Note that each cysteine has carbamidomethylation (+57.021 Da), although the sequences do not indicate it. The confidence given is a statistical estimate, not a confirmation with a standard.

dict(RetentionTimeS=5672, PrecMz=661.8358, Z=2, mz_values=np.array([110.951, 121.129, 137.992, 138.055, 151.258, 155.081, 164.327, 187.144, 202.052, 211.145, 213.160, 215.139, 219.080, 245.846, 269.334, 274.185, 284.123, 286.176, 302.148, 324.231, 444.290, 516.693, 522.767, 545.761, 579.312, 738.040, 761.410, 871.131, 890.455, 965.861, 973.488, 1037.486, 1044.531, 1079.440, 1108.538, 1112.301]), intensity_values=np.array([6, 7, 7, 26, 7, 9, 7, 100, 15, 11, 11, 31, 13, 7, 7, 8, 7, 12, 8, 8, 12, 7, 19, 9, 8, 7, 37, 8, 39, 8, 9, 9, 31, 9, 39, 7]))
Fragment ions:
* 187.144 = a2
* 213.160 = internal LV
* 215.139 = b2
* 219.080 = internal AM(+15.99)
* 274.185 = y2
* 286.176 = b3
* 444.290 = y4
* 545.761 = y10-H2O(2+)
* 761.410 = y7
* 890.455 = y8
* 973.488 = y9-CH4SO
* 1037.486 = y9
* 1044.531 = y10-CH4SO
* 1108.538 = y10
Best hit: TIAM(+15.99)ETTDGLVR
Match probability: 99%
Mods: oxidation on M4 | Formula: C54H95N15O21S | Monoisotopic mass: 1321.6548 Da | Precursor error: +1.7 ppm | Matched intensity: 64% | Backbone bonds with an ion: 6 of 11 | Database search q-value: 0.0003 | Order not fixed by the main ion series: T1-I2, T6-D8, G9-L10, V11-R12

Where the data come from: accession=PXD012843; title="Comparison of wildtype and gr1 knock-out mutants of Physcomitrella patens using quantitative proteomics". organism=Physcomitrium patens. Experimental condition: material: protonema; treatment: high light; time: 1 h; mixed genotypes: wild type background (plastid roGFP2 sensor line) and gr1 knockout. Proteolysis was carried out with trypsin. Mass spectrometer Q Exactive, fragmentation HCD.